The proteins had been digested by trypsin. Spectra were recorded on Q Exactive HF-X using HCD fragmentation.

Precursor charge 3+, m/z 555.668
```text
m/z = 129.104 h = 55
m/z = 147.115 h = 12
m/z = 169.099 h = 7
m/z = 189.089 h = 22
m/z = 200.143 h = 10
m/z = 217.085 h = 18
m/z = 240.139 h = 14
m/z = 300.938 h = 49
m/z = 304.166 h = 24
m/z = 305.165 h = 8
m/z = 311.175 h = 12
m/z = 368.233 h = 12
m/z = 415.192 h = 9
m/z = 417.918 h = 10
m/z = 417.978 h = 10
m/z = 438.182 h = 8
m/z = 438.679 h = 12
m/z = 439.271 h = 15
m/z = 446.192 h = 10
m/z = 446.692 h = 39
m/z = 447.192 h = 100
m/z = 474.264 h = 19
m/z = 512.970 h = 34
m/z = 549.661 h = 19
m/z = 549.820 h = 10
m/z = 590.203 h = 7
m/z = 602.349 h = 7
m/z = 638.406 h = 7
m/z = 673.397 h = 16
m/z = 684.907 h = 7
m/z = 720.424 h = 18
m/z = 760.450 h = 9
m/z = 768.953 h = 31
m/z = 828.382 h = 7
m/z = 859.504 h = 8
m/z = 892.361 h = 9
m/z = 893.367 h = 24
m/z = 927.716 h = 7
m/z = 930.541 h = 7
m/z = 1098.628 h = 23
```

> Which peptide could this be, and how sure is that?
KPAAAKPAASVAKPTEK (prob. 99%)

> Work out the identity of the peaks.
129.104,y1-H2O+
147.115,y1+
240.139,internal-PAA
311.175,internal-PAAA
368.233,b4+
439.271,b5+
474.264,y4+
512.970,y16+++
549.661,parent-H2O+++
549.820,y11++
602.349,y5+
673.397,y6+
684.907,y14++
720.424,y15++
760.450,y16-NH3++
768.953,y16++
859.504,y8+
930.541,y9+
1098.628,y11+